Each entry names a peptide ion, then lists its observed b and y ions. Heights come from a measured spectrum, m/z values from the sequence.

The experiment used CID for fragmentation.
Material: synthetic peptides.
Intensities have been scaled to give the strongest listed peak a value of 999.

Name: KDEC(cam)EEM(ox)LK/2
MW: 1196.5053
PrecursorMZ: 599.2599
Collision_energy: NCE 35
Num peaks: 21
244.1292 83 b(2)
260.1969 87 y(2)
267.1049 5 b(4)++
333.1624 5 y(5)++
373.1718 111 b(3)
407.2323 162 y(3)
413.1777 34 y(6)++
469.6651 42 b(7)++
477.6990 10 y(7)++
526.2072 40 b(8)++
533.2025 72 b(4)
535.2125 85 y(8)++
536.2748 223 y(4)
662.2450 168 b(5)
665.3174 109 y(5)
791.2876 187 b(6)
825.3481 378 y(6)
938.3230 177 b(7)
954.3907 452 y(7)
1051.4071 335 b(8)
1069.4176 999 y(8)

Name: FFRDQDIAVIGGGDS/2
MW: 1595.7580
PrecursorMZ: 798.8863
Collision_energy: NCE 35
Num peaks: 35
278.0983 4 y(3)
295.1441 4 b(2)
335.1198 30 y(4)
392.1412 301 y(5)
451.2452 25 b(3)
461.7245 3 b(7)++
497.2431 16 b(8)++
505.2253 511 y(6)
546.7773 53 b(9)++
566.2722 33 b(4)
603.3193 20 b(10)++
604.2937 237 y(7)
631.8300 58 b(11)++
651.8179 14 y(13)++
660.3408 29 b(12)++
675.3308 256 y(8)
688.8515 37 b(13)++
694.3307 62 b(5)
725.3521 5 y(14)++
746.3650 287 b(14)++
788.4149 22 y(9)
809.3577 75 b(6)
903.4418 20 y(10)
922.4418 417 b(7)
993.4789 321 b(8)
1031.5004 17 y(11)
1092.5472 999 b(9)
1146.5273 19 y(12)
1205.6313 974 b(10)
1262.6528 100 b(11)
1302.6284 15 y(13)
1319.6743 15 b(12)
1376.6957 7 b(13)
1449.6969 1 y(14)
1491.7227 1 b(14)

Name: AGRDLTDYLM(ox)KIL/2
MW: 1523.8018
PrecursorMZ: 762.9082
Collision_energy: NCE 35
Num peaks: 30
245.1860 6 y(2)
285.1670 4 b(3)
365.1799 1 b(7)++
373.2809 16 y(3)
400.1939 18 b(4)
446.7116 4 b(8)++
456.2490 4 y(7)++
503.2536 13 b(9)++
506.7728 3 y(8)++
513.2780 17 b(5)
520.3163 18 y(4)
563.3148 6 y(9)++
576.7713 37 b(10)++
614.3256 28 b(6)
633.4004 16 y(5)
640.8188 202 b(11)++
697.3608 999 b(12)++
698.8788 29 y(11)++
727.3896 15 y(12)++
729.3526 226 b(7)
796.4637 104 y(6)
892.4159 65 b(8)
911.4907 10 y(7)
1005.5000 153 b(9)
1012.5383 6 y(8)
1125.6224 16 y(9)
1152.5354 216 b(10)
1240.6494 4 y(10)
1280.6304 60 b(11)
1453.7720 1 y(12)